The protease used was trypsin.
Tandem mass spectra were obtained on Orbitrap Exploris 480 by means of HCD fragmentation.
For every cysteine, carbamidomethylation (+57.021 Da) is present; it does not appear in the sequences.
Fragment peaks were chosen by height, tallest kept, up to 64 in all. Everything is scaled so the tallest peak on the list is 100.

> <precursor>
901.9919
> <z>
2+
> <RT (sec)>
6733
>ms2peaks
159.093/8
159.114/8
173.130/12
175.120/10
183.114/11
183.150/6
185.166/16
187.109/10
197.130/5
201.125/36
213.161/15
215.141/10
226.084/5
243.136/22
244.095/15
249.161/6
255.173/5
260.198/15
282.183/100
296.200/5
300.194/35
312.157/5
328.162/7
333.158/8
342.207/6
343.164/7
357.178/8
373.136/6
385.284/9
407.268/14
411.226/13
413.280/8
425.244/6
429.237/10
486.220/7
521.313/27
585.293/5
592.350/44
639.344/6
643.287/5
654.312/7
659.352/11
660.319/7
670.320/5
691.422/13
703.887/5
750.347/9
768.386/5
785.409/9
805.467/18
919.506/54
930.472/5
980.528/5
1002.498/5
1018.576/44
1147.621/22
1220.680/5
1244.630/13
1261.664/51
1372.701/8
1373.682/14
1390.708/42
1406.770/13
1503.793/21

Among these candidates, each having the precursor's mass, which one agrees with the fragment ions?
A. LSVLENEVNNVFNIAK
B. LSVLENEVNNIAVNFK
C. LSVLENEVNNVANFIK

Choice C (LSVLENEVNNVANFIK). Matches among the b and y ions: 13 for A, 12 for B and 16 for C.

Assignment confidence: firm, 99%
Assignments: 260.198 -> y2+; 407.268 -> y3+; 521.313 -> y4+; 592.350 -> y5+; 691.422 -> y6+; 805.467 -> y7+; 919.506 -> y8+; 1018.576 -> y9+; 1147.621 -> y10+; 1261.664 -> y11+; 1390.708 -> y12+; 1503.793 -> y13+; 201.125 -> b2+; 300.194 -> b3+; 413.280 -> b4+; 785.409 -> b7+; 1244.630 -> y11-NH3+; 1372.701 -> y12-H2O+; 1373.682 -> y12-NH3+; 183.114 -> b2-H2O+; 282.183 -> b3-H2O+; 639.344 -> b6-NH3+; 768.386 -> b7-NH3+; 173.130 -> a2+; 385.284 -> a4+; 159.114 -> internal-SV-CO; 185.166 -> internal-VL-CO; 187.109 -> internal-SV; 213.161 -> internal-VL; 215.141 -> internal-LE-CO; 226.084 -> internal-EN-H2O; 243.136 -> internal-LE; 244.095 -> internal-EN; 328.162 -> internal-VNN; 333.158 -> internal-ANF; 342.207 -> internal-VLE; 343.164 -> internal-NEV; 357.178 -> internal-LEN; 373.136 -> internal-ENE; 429.237 -> internal-SVLE; 486.220 -> internal-LENE